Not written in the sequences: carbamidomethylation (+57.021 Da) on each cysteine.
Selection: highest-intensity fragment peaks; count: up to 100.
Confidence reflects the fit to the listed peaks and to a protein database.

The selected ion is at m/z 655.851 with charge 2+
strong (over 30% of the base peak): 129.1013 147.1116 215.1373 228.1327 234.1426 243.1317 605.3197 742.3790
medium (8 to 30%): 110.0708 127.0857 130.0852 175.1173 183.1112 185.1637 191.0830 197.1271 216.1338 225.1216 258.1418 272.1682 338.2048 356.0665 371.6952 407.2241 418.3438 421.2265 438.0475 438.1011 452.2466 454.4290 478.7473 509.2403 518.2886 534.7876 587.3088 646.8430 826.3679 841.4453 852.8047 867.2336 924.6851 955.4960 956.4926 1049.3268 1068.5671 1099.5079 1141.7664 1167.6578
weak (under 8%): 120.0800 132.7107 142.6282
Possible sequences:
1. ELLNVHSANVSK, 99%
Chemical formula: C56H95N17O19
From protein: Abnormal spindle-like microcephaly-associated protein (ASPM, Q8IZT6)
Organism: Homo sapiens
Measured neutral mass: 1309.687 Da
Order not shown by the fragments: E1-L2, A8-V10
Ions assigned: imm H (110.07) | y1-H2O (129.10) | y1-NH3 (130.09) | y1 (147.11) | a2 (215.14) | y2-H2O (216.13) | b2-H2O (225.12) | int LN (228.13) | y2 (234.14) | b2 (243.13) | b3-H2O (338.20) | y7 2+ (371.70) | y8 2+ (421.23) | b4-H2O (452.25) | y5 (518.29) | y10 2+ (534.79) | y6-H2O (587.31) | y6 (605.32) | precursor-H2O 2+ (646.84) | y7 (742.38) | y8 (841.45) | y9 (955.50) | y10 (1068.57)

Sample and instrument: The sample analysed here came from Homo sapiens. The sample was digested using trypsin. Fragmentation = HCD.